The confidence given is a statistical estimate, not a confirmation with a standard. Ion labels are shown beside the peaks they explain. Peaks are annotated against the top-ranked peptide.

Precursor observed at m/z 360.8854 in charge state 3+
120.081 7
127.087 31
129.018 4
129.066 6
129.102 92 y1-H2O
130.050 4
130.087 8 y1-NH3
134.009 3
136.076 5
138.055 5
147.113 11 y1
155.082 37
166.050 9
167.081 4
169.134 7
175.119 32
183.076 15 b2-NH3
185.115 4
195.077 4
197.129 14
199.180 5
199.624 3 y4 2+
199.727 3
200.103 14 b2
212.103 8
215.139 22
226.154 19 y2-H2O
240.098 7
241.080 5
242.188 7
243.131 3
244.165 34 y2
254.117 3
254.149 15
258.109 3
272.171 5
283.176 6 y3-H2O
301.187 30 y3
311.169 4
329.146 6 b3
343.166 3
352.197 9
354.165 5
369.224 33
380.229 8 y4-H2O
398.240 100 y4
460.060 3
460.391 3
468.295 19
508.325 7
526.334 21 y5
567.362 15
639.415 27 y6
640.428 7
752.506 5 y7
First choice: AQEIIKPGPK 50%; AQEILKPGPK 50%
Mass alone cannot separate the I and L versions.
Observed mass: 1079.634 Da

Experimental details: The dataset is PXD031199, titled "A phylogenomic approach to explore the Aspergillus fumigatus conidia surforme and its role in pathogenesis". Experimental condition: material: conidial surface peptides (trypsin shaving); medium: potato dextrose agar. The digesting enzyme was trypsin. Tandem mass spectra were obtained on Q Exactive HF.